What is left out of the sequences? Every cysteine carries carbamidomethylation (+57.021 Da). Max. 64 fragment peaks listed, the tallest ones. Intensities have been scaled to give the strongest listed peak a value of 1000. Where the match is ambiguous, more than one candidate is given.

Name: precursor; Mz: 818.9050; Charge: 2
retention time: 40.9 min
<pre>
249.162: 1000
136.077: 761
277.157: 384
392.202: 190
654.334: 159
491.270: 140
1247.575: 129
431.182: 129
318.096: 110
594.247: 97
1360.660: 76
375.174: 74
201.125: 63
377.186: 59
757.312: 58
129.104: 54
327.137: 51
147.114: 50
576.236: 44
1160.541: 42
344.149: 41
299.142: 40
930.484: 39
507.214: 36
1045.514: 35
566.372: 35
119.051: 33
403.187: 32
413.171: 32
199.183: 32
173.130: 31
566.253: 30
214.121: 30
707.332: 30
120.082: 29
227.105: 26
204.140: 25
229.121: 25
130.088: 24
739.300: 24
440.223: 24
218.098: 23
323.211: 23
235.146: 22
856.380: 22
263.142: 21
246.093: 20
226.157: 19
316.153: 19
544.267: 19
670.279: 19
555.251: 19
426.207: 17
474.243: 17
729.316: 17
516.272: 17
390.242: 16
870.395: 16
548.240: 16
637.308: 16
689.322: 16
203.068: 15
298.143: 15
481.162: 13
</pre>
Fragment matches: y1+ at 147.114 | y3+ at 392.202 | y4+ at 491.270 | y5+ at 654.334 | y7+ at 930.484 | y8+ at 1045.514 | y9+ at 1160.541 | y10+ at 1247.575 | y11+ at 1360.660 | b2+ at 277.157 | b3+ at 390.242 | b6+ at 707.332 | y1-H2O+ at 129.104 | y1-NH3+ at 130.088 | y3-NH3+ at 375.174 | y4-NH3+ at 474.243 | y5-NH3+ at 637.308 | b6-H2O+ at 689.322 | a2+ at 249.162 | internal IS-CO at 173.130 | internal IS at 201.125 | internal SD at 203.068 | internal VN at 214.121 | internal NM-CO at 218.098 | internal DL at 229.121 | internal YV-CO at 235.146 | internal NM at 246.093 | internal YV at 263.142 | internal ISD-H2O at 298.143 | internal YY-CO at 299.142 | internal ISD at 316.153 | internal SDD at 318.096 | internal YY at 327.137 | internal DDL at 344.149 | internal YVN at 377.186 | internal YYV at 426.207 | internal ISDD at 431.182 | internal LYY at 440.223 | internal DDLY at 507.214 | internal DLYY at 555.251 | immonium Y at 136.077
Peptide: YIISDDLYYVNMK, probable, 90%
PTMs: none | Calculated mass: 1635.7854 Da | Error: +6.1 ppm | Matched intensity: 86% | Bonds covered: 9 of 12 | Protein: High molecular weight rhoptry protein 2 (RhopH2, C0H571) | Observed mass: 1635.795 Da | Stretches of unproven order: Y1-I2, L7-Y8, N11-M12

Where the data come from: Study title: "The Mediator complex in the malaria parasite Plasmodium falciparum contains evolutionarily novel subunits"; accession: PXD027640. Sample origin: Plasmodium falciparum 3D7. The digest was prepared with trypsin. Measurements were performed with Q Exactive as the instrument.